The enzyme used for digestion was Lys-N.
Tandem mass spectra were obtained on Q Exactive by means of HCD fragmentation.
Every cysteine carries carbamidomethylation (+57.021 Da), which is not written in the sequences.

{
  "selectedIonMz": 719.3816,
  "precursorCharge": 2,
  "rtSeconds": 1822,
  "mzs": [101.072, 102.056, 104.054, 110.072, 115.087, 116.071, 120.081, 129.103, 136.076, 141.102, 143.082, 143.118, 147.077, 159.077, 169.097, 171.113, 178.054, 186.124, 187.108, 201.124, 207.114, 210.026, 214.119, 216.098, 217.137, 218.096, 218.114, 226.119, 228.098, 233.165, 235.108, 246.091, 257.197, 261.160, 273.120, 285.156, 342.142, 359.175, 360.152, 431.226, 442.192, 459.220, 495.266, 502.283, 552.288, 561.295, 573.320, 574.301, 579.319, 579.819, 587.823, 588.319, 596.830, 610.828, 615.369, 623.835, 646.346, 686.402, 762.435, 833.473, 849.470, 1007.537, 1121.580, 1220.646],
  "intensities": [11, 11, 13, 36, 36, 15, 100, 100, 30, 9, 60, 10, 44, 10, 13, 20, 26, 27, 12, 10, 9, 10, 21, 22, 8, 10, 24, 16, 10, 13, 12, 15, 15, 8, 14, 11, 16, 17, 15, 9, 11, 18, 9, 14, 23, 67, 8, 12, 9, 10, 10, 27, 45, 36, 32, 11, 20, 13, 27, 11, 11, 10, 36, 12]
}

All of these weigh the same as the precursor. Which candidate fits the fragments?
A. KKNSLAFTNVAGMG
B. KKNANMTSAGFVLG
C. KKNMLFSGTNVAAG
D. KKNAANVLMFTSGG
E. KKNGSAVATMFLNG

Answer: C
The number of matched b and y ions is 2 for A, 1 for B, 14 for C, 1 for D and 1 for E.

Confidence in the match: 0.99
Ion assignments: 147.077: y2; 218.114: y3; 431.226: y5; 257.197: b2; 502.283: b4; 615.369: b5; 762.435: b6; 849.470: b7; 1007.537: b9; 1121.580: b10; 561.295: b10(2+); 1220.646: b11; 610.828: b11(2+); 646.346: b12(2+); 495.266: b9-H2O(2+); 552.288: b10-H2O(2+); 273.120: int. GTN; 285.156: int. NVA; 359.175: int. NML; 360.152: int. SGTN; 104.054: immonium M; 120.081: immonium F